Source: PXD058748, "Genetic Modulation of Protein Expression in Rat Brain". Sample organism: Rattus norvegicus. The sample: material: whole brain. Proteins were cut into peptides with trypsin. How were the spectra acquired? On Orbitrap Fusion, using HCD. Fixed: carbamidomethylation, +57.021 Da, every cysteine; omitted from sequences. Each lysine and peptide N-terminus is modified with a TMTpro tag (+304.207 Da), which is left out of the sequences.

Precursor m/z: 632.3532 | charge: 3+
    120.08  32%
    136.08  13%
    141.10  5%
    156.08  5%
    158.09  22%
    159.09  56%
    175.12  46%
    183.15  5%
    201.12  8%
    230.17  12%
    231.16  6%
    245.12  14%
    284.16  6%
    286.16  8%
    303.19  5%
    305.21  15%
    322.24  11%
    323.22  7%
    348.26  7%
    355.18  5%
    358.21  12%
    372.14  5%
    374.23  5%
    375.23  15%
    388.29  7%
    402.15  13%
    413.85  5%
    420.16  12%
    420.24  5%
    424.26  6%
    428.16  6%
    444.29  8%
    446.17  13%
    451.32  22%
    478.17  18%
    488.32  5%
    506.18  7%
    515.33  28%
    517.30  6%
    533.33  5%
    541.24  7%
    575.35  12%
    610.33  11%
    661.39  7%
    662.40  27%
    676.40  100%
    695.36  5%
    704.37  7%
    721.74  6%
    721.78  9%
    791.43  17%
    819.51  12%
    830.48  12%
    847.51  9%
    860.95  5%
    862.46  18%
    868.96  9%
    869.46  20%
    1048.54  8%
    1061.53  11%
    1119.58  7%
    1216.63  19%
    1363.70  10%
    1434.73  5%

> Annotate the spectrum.
175.12 → y1 +R
375.23 → y3 +LS
488.32 → y4 +I
575.35 → y5 +S
676.40 → y6 +T
791.43 → y7 +D
862.46 → y8 +A
1048.54 → y9 +W
1119.58 → y10 +A
1216.63 → y11 +P
1363.70 → y12 +F
1434.73 → y13 +A
231.16 → b1(2+) +R
847.51 → b5
424.26 → b5(2+)
517.30 → b6(2+) +W
610.33 → b8(2+) +AD
704.37 → b10(2+) +TS
158.09 → y1-NH3
245.12 → y2-NH3
358.21 → y3-NH3
515.33 → b2-NH3
662.40 → b3-NH3
830.48 → b5-NH3
695.36 → b10-H2O(2+)
819.51 → a5
201.12 → int SI
355.18 → int PAW
541.24 → int PAWAD
120.08 → Imm-F
159.09 → Imm-W
305.21 → intact tag

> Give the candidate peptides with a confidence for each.
RAFPAWADTSILSR, 99%